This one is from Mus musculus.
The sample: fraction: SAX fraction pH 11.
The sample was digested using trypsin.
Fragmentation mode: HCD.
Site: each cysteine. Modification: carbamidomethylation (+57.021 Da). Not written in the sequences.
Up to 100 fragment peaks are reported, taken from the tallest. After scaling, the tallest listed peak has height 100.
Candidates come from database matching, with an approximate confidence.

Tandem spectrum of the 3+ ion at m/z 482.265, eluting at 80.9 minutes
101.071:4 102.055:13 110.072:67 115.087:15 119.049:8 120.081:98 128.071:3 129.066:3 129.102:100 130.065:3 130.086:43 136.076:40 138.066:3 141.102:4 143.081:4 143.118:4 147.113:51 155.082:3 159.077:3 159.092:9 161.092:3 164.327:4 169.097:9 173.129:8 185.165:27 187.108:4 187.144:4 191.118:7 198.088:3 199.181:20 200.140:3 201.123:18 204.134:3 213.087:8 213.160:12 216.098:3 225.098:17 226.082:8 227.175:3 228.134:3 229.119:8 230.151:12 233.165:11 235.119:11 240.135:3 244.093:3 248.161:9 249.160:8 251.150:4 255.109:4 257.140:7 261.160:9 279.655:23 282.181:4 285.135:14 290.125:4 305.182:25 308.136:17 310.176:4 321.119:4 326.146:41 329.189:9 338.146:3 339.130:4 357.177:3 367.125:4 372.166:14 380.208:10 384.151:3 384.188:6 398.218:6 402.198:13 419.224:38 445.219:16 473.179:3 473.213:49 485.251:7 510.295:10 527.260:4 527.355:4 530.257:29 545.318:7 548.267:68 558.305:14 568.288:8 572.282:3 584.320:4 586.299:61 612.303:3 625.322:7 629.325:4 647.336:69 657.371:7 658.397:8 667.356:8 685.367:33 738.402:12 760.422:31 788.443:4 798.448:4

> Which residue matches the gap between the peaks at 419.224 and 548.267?
The residue mass of glutamate (E) is 129.043, which matches the gap of 129.043.

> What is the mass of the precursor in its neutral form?
The expression (m/z − 1.00728) × 3 evaluates to 1443.773 Da.

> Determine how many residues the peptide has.
13 amino acid residues.

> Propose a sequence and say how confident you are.
1) TSHFLVLVENGTK 0.99

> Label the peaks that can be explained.
147.113 y1, 248.161 y2, 305.182 y3, 419.224 y4, 548.267 y5, 647.336 y6, 760.422 y7, 326.146 b3, 473.213 b4, 586.299 b5, 685.367 b6, 798.448 b7, 129.102 y1-H2O, 130.086 y1-NH3, 230.151 y2-H2O, 402.198 y4-NH3, 530.257 y5-H2O, 629.325 y6-H2O, 308.136 b3-H2O, 568.288 b5-H2O, 667.356 b6-H2O, 161.092 a2, 445.219 a4, 558.305 a5, 657.371 a6, 159.077 internal-GT, 185.165 internal-LV-CO, 201.123 internal-VE-CO, 213.160 internal-LV, 216.098 internal-EN-CO, 225.098 internal-SH, 226.082 internal-EN-H2O, 229.119 internal-VE, 233.165 internal-FL-CO, 244.093 internal-EN, 257.140 internal-HF-CO, 261.160 internal-FL, 285.135 internal-HF, 372.166 internal-SHF, 398.218 internal-HFL, 485.251 internal-SHFL, 102.055 imm. E, 110.072 imm. H, 120.081 imm. F

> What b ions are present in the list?
b3, b4, b5, b6 and b7.

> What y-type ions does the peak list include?
y1, y2, y3, y4, y5, y6 and y7.

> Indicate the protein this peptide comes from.
Ribosome assembly protein METTL17, mitochondrial (Mettl17, Q3U2U7), residues 289 to 301.